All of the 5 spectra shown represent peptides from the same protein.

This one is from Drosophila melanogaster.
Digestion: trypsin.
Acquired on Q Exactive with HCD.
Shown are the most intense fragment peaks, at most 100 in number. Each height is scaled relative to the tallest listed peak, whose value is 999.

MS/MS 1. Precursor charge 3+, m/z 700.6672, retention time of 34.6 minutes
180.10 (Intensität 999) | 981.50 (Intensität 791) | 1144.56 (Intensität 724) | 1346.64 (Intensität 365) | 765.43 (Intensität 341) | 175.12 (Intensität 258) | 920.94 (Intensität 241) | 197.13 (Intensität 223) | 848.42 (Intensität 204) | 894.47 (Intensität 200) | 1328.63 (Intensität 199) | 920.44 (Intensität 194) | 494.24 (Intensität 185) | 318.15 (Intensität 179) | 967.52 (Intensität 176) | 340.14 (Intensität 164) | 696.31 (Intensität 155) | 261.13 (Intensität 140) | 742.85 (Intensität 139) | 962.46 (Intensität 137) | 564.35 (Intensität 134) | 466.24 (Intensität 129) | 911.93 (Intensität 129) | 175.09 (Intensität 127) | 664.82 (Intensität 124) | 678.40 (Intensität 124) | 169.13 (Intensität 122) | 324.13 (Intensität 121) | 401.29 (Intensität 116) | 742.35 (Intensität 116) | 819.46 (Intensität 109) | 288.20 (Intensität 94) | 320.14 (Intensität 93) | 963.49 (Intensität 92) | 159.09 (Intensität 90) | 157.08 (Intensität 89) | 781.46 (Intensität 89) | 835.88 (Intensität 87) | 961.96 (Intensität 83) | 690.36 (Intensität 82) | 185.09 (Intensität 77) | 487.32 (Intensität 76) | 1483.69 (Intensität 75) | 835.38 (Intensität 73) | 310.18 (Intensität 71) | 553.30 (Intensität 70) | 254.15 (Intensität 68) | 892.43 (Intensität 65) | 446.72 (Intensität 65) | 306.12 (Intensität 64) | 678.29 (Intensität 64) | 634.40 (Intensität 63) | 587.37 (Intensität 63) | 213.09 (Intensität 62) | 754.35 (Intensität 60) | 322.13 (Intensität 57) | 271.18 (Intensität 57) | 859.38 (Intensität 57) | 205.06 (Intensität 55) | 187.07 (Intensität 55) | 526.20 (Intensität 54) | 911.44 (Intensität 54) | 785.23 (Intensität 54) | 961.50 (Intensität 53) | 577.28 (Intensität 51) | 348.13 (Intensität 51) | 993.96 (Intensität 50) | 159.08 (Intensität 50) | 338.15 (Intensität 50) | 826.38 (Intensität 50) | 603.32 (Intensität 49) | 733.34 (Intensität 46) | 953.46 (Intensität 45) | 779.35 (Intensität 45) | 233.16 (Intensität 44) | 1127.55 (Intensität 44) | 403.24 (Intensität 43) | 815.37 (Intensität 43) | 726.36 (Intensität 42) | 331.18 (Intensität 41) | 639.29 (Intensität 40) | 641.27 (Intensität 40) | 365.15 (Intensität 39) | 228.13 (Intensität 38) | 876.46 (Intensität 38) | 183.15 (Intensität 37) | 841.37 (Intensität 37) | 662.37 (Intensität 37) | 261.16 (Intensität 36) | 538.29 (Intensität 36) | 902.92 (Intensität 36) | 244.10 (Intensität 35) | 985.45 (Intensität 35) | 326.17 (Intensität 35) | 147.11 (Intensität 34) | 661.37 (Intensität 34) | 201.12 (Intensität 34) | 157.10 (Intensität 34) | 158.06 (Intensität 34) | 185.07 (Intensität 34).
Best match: LM(+15.99)GLGEHW(+15.99)YSESNYILR
Confidence: 0.90
Alternatives: none
Labelled peaks:
159.08,int(GE-CO)
159.09,imm(W)
175.12,y1
187.07,int(GE)
197.13,b2-CH4SO
205.06,int(M(+15.99)G)
228.13,int(GLG)
254.15,b3-CH4SO
261.13,b2
271.18,y2-NH3
288.20,y2
306.12,int(GEH-H2O)
318.15,b3
324.13,int(GEH)
340.14,int(HW(+15.99))
365.15,int(SNY)
401.29,y3
526.20,int(GEHW(+15.99))
553.30,b6-CH4SO
564.35,y4
661.37,y5-NH3
664.82,y10-H2O^2+
678.40,y5
690.36,b7-CH4SO
726.36,a7
733.34,y11-H2O^2+
742.35,y11^2+
742.85,y11^2+ isotope
754.35,b7
765.43,y6
826.38,y13-H2O^2+
835.38,y13^2+
835.88,y13^2+ isotope
876.46,y7-H2O
892.43,b8-CH4SO
894.47,y7
911.44,y15-H2O^2+
911.93,y15-NH3^2+
920.44,y15^2+
920.94,y15^2+ isotope
961.96,y16-CH4SO^2+
962.46,y16-CH4SO^2+ isotope
963.49,y8-H2O
981.50,y8
985.45,y16-NH3^2+
993.96,y16^2+
1127.55,y9-NH3
1144.56,y9
1328.63,y10-H2O
1346.64,y10
1483.69,y11

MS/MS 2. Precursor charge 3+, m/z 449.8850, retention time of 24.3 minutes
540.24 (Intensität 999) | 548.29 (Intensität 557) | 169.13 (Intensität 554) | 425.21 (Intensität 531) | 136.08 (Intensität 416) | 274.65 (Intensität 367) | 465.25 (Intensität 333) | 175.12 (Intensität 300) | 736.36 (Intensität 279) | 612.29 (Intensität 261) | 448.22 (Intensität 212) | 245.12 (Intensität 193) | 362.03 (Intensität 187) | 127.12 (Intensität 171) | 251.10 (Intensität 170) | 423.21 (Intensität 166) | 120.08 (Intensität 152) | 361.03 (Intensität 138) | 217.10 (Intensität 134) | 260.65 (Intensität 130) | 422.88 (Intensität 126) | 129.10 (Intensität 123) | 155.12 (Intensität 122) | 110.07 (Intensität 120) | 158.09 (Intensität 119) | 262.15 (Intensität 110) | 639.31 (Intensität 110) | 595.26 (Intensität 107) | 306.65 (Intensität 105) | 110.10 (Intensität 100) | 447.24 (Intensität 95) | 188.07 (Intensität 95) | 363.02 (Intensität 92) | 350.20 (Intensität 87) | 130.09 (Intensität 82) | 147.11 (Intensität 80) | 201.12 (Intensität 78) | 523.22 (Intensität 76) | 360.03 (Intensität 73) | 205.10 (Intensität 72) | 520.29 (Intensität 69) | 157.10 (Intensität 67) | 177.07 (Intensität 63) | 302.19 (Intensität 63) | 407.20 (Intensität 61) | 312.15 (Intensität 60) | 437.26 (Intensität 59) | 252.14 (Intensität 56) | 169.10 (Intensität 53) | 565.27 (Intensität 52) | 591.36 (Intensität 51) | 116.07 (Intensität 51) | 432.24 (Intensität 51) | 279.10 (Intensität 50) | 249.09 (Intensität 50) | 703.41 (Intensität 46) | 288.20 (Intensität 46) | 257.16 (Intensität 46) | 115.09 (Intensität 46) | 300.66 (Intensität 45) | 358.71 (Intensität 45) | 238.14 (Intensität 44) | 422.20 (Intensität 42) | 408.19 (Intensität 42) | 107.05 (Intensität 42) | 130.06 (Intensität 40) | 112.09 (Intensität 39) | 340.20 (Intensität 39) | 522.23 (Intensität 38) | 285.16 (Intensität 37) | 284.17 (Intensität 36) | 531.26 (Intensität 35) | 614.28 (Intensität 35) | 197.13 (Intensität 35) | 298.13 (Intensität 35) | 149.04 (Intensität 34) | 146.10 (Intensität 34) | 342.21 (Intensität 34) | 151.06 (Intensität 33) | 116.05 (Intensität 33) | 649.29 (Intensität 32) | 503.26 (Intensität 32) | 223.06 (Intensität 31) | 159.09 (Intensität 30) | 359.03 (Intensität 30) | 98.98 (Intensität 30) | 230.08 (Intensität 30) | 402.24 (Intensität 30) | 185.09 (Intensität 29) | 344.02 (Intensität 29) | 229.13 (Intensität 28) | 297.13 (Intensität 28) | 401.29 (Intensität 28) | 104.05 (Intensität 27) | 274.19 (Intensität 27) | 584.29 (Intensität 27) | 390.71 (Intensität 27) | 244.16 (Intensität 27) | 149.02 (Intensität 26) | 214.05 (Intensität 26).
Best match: (+26.02)-KFYM(+15.99)PVDYSR
Confidence: 0.90
Alternatives: none
Labelled peaks:
104.05,imm(M)
112.09,imm(R-NH3)
120.08,imm(F)
127.12,a1
136.08,imm(Y)
155.12,b1
158.09,y1-NH3
169.13,int(PV-CO)
175.12,y1
197.13,int(PV)
245.12,y2-NH3
251.10,int(YS)
262.15,y2
274.19,a2
279.10,int(DY)
284.17,b2-H2O
285.16,b2-NH3
298.13,b4-NH3^2+
302.19,b2
306.65,b4^2+
312.15,int(PVD)
407.20,y3-H2O
408.19,y3-NH3
425.21,y3
437.26,a3
447.24,b3-H2O
448.22,b3-NH3
465.25,b3
522.23,y4-H2O
523.22,y4-NH3
540.24,y4
548.29,b4-CH4SO
584.29,a4
595.26,b4-NH3
612.29,b4
639.31,y5
736.36,y6

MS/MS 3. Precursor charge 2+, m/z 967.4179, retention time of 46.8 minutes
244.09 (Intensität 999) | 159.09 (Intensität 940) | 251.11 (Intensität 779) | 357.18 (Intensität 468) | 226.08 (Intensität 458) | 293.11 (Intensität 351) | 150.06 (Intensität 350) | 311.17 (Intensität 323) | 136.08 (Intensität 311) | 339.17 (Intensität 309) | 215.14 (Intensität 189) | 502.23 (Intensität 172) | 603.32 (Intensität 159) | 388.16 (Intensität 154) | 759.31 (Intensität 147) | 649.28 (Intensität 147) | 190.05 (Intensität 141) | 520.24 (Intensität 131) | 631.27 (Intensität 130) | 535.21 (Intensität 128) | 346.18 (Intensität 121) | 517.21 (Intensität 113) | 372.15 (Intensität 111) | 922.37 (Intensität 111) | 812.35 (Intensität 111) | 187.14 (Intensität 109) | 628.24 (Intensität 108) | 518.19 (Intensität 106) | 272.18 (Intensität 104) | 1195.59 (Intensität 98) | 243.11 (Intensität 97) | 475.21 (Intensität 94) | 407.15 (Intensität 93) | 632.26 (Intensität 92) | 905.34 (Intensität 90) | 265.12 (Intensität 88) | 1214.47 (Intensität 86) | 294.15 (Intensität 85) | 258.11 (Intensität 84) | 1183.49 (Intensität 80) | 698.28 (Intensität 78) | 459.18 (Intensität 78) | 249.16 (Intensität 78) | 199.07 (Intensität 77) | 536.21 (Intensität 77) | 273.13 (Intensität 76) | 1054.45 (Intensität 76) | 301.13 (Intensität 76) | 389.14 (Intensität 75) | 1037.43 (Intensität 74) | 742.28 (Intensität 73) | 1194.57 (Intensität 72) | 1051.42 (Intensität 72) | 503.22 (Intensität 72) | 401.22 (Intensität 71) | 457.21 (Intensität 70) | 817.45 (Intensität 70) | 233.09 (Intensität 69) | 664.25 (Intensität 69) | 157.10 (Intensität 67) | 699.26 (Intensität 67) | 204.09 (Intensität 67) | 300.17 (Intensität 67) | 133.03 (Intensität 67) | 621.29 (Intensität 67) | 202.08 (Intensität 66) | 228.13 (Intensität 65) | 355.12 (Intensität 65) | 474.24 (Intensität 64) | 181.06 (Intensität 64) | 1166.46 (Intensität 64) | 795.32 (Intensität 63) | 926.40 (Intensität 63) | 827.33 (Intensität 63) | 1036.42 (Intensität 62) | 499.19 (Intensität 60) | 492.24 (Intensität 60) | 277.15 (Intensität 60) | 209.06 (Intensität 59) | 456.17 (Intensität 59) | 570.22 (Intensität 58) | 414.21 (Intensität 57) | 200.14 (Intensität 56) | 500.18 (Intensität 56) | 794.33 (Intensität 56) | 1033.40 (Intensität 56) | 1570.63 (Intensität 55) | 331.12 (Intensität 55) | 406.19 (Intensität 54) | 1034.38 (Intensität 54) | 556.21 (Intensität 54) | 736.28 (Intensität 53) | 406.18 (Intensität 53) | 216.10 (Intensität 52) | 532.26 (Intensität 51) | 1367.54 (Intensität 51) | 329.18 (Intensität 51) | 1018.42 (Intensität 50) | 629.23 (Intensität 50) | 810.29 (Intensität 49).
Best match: ENIYEYNQESNWLTM
Confidence: 0.99
Alternatives: none
Labelled peaks:
136.08,imm(Y)
150.06,y1
159.09,imm(W)
187.14,int(LT-CO)
200.14,int(NI-CO)
202.08,int(SN)
215.14,int(LT)
216.10,a2
226.08,b2-H2O
228.13,int(NI)
233.09,y2-H2O
243.11,int(NQ)
244.09,b2
249.16,int(IY-CO)
251.11,y2
258.11,int(QE)
265.12,int(YE-CO)
272.18,int(WL-CO)
273.13,int(NW-CO)
277.15,int(IY)
293.11,int(YE)
300.17,int(WL)
301.13,int(NW)
329.18,a3
331.12,int(ESN)
339.17,b3-H2O
346.18,y3-H2O
357.18,b3
372.15,int(NQE)
388.16,int(SNW)
401.22,int(WLT)
406.19,int(IYE)
414.21,int(NWL)
459.18,int(NQES)
492.24,a4
502.23,b4-H2O
517.21,int(ESNW)
520.24,b4
532.26,y4-H2O
535.21,int(EYNQ)
570.22,int(YEYN)
621.29,a5
631.27,b5-H2O
632.26,b5-NH3
649.28,b5
794.33,b6-H2O
795.32,b6-NH3
812.35,b6
1037.43,b8-NH3
1054.45,b8
1166.46,b9-NH3
1183.49,b9
1367.54,b11-NH3
1570.63,b12

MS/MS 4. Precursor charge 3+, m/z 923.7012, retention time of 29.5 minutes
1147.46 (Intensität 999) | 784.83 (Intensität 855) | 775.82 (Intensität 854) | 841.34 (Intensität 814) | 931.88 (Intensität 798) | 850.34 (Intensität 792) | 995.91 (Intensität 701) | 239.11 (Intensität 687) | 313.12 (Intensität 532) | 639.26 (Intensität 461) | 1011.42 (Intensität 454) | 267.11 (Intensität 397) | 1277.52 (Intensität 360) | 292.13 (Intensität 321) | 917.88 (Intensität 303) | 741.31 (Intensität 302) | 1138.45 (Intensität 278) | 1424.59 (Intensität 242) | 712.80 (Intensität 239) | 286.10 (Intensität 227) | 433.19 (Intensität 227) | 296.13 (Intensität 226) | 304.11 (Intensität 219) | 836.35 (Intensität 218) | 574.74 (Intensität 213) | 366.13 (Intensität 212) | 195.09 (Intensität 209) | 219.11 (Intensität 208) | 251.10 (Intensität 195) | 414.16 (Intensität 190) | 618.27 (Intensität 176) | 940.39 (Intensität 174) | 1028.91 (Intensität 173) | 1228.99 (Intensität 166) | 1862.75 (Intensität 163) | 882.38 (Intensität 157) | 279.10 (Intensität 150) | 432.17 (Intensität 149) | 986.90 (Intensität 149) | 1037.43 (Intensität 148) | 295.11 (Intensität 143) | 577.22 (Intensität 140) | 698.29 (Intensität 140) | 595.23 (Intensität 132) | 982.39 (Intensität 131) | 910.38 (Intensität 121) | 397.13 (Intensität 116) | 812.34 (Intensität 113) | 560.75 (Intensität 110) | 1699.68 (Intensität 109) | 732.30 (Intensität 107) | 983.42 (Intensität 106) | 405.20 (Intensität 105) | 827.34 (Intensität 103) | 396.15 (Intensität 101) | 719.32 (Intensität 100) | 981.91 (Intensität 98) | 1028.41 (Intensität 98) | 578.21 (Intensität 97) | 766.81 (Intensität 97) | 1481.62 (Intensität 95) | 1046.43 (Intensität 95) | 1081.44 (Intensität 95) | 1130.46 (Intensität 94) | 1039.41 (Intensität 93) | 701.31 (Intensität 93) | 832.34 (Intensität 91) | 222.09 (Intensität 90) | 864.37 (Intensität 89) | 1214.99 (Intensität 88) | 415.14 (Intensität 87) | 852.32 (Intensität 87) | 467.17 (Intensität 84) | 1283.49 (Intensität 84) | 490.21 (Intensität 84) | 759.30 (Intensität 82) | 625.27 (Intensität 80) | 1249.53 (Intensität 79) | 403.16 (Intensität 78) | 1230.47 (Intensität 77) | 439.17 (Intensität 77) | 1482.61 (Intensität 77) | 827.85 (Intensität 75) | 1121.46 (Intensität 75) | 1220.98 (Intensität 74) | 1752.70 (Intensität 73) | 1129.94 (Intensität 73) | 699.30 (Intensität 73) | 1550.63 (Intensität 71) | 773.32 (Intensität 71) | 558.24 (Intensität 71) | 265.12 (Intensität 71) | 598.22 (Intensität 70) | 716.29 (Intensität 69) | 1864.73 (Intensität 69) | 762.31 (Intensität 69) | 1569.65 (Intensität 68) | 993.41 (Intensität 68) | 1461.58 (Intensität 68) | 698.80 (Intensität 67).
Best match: THGHGQTYEHEFGSMYQTSDYMY
Confidence: 0.99
Alternatives: none
Labelled peaks:
195.09,int(HG)
239.11,b2
251.10,int(DY-CO)
265.12,int(TY)
279.10,int(DY)
286.10,int(TSD-H2O)
292.13,int(YQ)
295.11,y2-H2O
296.13,b3
304.11,int(TSD)
313.12,y2
366.13,int(SDY)
396.15,int(EHE)
405.20,a4
432.17,int(QTSD)
433.19,b4
467.17,int(TSDY)
490.21,b5
574.74,b10^2+
618.27,b6
639.26,b11^2+
701.31,b7-H2O
712.80,b12^2+
719.32,b7
732.30,b13-H2O^2+
741.31,b13^2+
775.82,b14-H2O^2+
784.83,b14^2+
841.34,b15-H2O^2+
850.34,b15^2+
864.37,b8-H2O
882.38,b8
931.88,b16^2+
986.90,b17-H2O^2+
993.41,b9-H2O
995.91,b17^2+
1011.42,b9
1037.43,b18-H2O^2+
1046.43,b18^2+
1081.44,b19-NH3^2+
1130.46,b10-H2O
1138.45,b20-H2O^2+
1147.46,b20^2+
1228.99,b21^2+
1249.53,a11
1277.52,b11
1424.59,b12
1481.62,b13
1550.63,b14-H2O
1699.68,b15
1862.75,b16

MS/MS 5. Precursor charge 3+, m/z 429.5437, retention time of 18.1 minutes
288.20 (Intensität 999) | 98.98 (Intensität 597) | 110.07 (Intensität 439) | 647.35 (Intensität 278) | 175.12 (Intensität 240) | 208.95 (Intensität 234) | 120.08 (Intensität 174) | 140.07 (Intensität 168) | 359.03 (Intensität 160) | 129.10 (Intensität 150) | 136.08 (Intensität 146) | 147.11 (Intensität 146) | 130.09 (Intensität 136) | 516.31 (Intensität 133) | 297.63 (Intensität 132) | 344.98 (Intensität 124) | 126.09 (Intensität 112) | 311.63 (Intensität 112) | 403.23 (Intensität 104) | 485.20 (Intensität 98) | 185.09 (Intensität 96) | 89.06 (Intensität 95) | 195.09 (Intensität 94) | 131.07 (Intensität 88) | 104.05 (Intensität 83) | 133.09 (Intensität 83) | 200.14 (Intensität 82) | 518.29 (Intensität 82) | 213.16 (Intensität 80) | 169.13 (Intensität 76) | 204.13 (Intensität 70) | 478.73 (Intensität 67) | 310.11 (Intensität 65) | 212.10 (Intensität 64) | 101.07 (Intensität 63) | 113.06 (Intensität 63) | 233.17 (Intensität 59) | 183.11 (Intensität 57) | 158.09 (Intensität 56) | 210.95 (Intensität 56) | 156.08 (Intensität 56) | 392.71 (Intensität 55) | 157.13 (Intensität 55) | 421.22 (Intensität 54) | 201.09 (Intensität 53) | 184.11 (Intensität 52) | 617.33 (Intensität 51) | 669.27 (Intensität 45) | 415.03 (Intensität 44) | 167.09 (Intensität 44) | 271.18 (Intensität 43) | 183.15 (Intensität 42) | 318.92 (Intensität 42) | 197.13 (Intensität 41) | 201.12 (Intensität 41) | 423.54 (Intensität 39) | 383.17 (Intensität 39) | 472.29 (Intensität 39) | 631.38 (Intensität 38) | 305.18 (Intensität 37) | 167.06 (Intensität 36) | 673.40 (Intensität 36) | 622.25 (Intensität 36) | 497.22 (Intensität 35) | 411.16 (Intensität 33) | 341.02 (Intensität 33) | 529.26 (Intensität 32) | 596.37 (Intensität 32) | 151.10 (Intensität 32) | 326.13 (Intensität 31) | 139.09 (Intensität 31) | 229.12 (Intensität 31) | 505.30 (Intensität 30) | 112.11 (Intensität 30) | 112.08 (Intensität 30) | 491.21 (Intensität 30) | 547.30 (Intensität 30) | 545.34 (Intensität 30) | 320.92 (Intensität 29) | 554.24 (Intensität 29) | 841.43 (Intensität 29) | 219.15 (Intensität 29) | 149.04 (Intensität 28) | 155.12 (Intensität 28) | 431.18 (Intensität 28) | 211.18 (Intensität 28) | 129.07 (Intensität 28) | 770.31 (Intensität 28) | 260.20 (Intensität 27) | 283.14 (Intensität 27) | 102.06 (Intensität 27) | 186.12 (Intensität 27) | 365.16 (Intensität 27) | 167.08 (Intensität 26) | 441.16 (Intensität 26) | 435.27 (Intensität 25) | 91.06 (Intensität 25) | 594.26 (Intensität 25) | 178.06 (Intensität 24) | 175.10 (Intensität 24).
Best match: QTTDGHMIDLR
Confidence: 0.99
Alternatives: none
Labelled peaks:
101.07,a1
104.05,imm(M)
110.07,imm(H)
158.09,y1-NH3
175.12,y1
212.10,b2-H2O
271.18,y2-NH3
288.20,y2
310.11,int(DGH)
311.63,b6-H2O^2+
326.13,int(GHM)
392.71,y6^2+
403.23,y3
411.16,int(TDGH)
421.22,y7^2+
423.54,parent-H2O^3+
478.73,y8^2+
485.20,b5-H2O
491.21,b9-H2O^2+
497.22,int(HMID)
516.31,y4
529.26,y9^2+
647.35,y5
841.43,y7

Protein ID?
Larval serum protein 1 alpha chain (Lsp1alpha, P11995).

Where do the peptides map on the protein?
THGHGQTYEHEFGSMYQTSDYMY (223-245), LMGLGEHWYSESNYILR (257-273), ENIYEYNQESNWLTM (274-288), KFYMPVDYSR (294-303), QTTDGHMIDLR (440-450).

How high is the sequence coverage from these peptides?
A total of 76 of 816 residues (9%).